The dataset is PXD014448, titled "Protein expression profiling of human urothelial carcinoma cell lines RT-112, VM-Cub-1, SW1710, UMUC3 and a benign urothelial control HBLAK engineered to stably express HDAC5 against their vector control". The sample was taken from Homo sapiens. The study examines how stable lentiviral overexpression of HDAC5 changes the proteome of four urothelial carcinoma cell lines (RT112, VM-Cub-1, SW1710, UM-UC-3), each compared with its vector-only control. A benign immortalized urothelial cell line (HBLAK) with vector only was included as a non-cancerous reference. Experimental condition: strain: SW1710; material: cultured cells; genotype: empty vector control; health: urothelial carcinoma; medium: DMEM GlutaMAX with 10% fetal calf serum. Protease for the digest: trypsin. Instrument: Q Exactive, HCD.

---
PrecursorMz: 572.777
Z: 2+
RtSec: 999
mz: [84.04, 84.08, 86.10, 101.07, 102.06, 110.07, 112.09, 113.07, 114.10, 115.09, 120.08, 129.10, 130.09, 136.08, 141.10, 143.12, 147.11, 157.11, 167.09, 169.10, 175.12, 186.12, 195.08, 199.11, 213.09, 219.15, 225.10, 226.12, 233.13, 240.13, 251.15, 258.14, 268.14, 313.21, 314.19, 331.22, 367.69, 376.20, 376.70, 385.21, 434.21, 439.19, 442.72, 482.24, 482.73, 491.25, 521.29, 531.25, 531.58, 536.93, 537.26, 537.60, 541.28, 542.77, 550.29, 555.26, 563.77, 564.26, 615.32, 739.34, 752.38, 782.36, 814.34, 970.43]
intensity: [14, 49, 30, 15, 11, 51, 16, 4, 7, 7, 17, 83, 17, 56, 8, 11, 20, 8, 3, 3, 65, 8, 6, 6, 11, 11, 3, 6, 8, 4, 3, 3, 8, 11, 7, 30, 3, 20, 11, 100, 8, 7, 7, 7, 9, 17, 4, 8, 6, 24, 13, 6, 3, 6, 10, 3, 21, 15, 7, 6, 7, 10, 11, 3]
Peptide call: YPDHSVDRR
Confidence in the match: confident
Modifications: none
Chemical formula: C48H73N17O16
Intensity explained: 53%
Cleavages seen: 5 of 8
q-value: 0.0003
From protein: Scaffold attachment factor B1 (SAFB, Q15424)
Position in protein: 757-765
Precursor neutral mass: 1143.539 Da
Order not shown by the fragments: H4-D7
Peak assignments: imm H (110.07), imm R-NH3 (112.09), imm Y (136.08), y1-H2O (157.11), y1 (175.12), int. PD (213.09), int. HS (225.10), a2 (233.13), y2-H2O (313.21), y2-NH3 (314.19), y2 (331.22), y6-H2O²⁺ (376.20), y6-NH3²⁺ (376.70), y6²⁺ (385.21), y7-NH3²⁺ (434.21), int. DHSV (439.19), y7²⁺ (442.72), y8-H2O²⁺ (482.24), y8-NH3²⁺ (482.73), y8²⁺ (491.25), precursor-H2O²⁺ (563.77), precursor-NH3²⁺ (564.26), y5-NH3 (615.32), y6-NH3 (752.38), b7 (814.34), b8 (970.43)